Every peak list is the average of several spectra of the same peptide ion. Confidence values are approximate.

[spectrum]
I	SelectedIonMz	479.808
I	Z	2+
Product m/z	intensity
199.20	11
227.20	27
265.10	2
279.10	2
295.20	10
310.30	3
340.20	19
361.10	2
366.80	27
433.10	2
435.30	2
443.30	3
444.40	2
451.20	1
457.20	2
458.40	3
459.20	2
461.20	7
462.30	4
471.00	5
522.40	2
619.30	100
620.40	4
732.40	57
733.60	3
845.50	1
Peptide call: LLLPSFLR
Match probability: 99%
Modifications: none
Cleavages seen: 3 of 7
Organism: Schizosaccharomyces pombe
Labelled peaks: 199.20 (a2); 227.20 (b2); 310.30 (y5^2+); 340.20 (b3); 366.80 (y6^2+); 435.30 (y3); 471.00 (parent-18^2+); 619.30 (y5); 620.40 (y5 M+1); 732.40 (y6); 733.60 (y6 M+1)

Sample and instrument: Sample from Schizosaccharomyces pombe. Fragmentation was done with CID. Low-resolution MS/MS; allow 0.5 m/z on fragment masses.